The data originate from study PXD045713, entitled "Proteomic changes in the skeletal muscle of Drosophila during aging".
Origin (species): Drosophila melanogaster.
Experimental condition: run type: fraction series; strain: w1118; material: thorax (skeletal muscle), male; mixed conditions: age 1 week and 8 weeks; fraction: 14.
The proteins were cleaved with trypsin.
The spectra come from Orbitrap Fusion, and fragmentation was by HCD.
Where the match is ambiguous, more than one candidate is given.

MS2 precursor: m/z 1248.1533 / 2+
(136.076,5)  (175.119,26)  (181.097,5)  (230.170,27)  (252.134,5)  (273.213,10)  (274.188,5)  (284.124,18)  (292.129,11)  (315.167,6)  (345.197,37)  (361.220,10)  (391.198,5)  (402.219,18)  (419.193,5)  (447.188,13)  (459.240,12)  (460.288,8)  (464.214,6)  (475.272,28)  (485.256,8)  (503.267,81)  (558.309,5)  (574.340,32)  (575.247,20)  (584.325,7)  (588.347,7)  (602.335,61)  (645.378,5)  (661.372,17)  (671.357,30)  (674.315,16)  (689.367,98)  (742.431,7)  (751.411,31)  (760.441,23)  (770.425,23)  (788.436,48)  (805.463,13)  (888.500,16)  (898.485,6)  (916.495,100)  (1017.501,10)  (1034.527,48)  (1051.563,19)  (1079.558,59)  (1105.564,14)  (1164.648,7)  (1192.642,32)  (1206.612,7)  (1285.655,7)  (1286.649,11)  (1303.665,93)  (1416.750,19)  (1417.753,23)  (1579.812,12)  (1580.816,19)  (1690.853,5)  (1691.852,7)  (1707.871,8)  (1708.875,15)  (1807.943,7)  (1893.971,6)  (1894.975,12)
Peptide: (tmt)-DGTVSVQYLPTAPGEYQVSVR
Match probability: 0.99
Mods: a TMT 6/10/11-plex tag on the N-terminus
Calculated monoisotopic mass: 2494.2907 Da
Observed mass: 2494.292 Da
Fragment matches:
136.076 Y immonium
175.119 y1
230.170 intact tag
274.188 y2
284.124 internal PGE
292.129 internal QY
315.167 internal SVQ
345.197 b1
361.220 y3
391.198 internal VQY
402.219 b2
447.188 internal PGEY
460.288 y4
475.272 a3
485.256 b3-H2O
503.267 b3
574.340 a4
575.247 internal PGEYQ
584.325 b4-H2O
588.347 y5
602.335 b4
661.372 a5
671.357 b5-H2O
674.315 internal PGEYQV
689.367 b5
751.411 y6
760.441 a6
770.425 b6-H2O
788.436 b6
888.500 a7
898.485 b7-H2O
916.495 b7
1017.501 y9-NH3
1034.527 y9
1051.563 a8
1079.558 b8
1105.564 y10
1164.648 a9
1192.642 b9
1206.612 y11
1285.655 y12-H2O
1286.649 y12-NH3
1303.665 y12
1416.750 y13
1417.753 y13 iso1
1579.812 y14
1580.816 y14 iso1
1690.853 y15-NH3
1691.852 y15-NH3 iso1
1707.871 y15
1708.875 y15 iso1
1893.971 y17
1894.975 y17 iso1